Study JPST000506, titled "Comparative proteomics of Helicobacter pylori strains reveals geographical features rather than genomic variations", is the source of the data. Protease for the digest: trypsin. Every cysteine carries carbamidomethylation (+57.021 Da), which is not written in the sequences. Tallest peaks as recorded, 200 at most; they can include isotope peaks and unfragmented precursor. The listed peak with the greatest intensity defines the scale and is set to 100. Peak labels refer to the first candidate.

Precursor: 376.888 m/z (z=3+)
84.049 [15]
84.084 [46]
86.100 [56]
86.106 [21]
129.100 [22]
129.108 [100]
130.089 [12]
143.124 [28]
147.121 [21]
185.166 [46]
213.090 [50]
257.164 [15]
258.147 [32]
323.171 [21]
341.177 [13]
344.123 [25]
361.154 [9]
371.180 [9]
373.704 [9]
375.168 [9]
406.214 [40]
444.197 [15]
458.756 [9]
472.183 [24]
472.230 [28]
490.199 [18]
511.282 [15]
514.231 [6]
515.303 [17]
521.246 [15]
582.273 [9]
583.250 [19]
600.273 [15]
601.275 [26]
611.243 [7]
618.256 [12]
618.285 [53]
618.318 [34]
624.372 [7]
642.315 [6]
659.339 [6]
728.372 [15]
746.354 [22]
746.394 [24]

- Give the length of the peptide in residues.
  Its length is 10 residues.

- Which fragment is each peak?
  406.214 -> y3 | 521.246 -> y4 | 618.285 -> y5 | 746.394 -> y6 | 373.704 -> y6(2+) | 458.756 -> y8(2+) | 515.303 -> y9(2+) | 130.089 -> y1-17 | 257.164 -> y2-18 | 258.147 -> y2-17 | 600.273 -> y5-18 | 601.275 -> y5-17 | 728.372 -> y6-18 | 185.166 -> a2 | 472.230 -> int. KPDM | 86.100 -> imm L/I

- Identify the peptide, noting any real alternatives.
  VIGIKPDMQK - firm, 99%

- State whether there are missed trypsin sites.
  Missed cleavages: none.

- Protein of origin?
  Zinc metalloprotease (BB432_03465, A0AAX0RI86, Helicobacter pylori), residues 208 to 217 (not unique: other genes encoding it, 9).

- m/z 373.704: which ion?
  The signal at m/z 373.704 is annotated y6(2+): the last 6 residues (KPDMQK), charge 2+.